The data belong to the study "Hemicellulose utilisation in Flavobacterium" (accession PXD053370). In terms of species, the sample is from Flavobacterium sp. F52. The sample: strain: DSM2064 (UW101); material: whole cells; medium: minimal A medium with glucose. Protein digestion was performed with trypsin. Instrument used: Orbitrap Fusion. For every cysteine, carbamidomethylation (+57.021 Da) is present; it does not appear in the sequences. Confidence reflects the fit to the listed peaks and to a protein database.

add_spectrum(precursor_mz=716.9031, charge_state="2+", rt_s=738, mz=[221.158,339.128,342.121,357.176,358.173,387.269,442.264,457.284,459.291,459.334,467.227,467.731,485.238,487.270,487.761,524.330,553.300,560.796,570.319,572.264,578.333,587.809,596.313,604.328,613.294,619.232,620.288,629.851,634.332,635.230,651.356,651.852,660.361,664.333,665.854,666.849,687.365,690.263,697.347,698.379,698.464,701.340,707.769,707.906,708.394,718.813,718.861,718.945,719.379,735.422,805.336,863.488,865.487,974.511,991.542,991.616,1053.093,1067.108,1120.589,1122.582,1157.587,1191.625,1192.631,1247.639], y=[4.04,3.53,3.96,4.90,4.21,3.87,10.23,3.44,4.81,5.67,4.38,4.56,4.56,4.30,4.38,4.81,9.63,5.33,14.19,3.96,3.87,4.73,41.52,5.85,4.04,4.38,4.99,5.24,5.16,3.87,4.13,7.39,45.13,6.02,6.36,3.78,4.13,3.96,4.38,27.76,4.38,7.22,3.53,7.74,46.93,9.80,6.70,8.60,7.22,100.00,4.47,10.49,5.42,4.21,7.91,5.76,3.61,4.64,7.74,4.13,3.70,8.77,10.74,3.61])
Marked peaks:
- 387.269: y3+
- 524.330: y4+
- 735.422: y6+
- 863.488: y7+
- 991.542: y8+
- 1120.589: y9+
- 560.796: y9++
- 1191.625: y10+
- 596.313: y10++
- 660.361: y11++
- 442.264: b4+
- 570.319: b5+
- 698.379: b6+
- 629.851: b11++
- 974.511: y8-NH3+
- 487.761: y8-NH3++
- 587.809: y10-NH3++
- 651.356: y11-H2O++
- 651.852: y11-NH3++
- 553.300: b5-NH3+
- 707.906: prec-H2O++
- 708.394: prec-NH3++
- 1192.631: y10+ isotope
Ranking:
1. IKAEQQPNHVLR	0.99
Chemical formula: C62H105N21O18 | Calculated monoisotopic mass: 1431.7946 Da | Precursor error: -2.1 ppm | Bonds covered: 9 of 11 | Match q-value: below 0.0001 | Precursor neutral mass: 1431.792 Da | Order taken from the database: P7-N8, V10-L11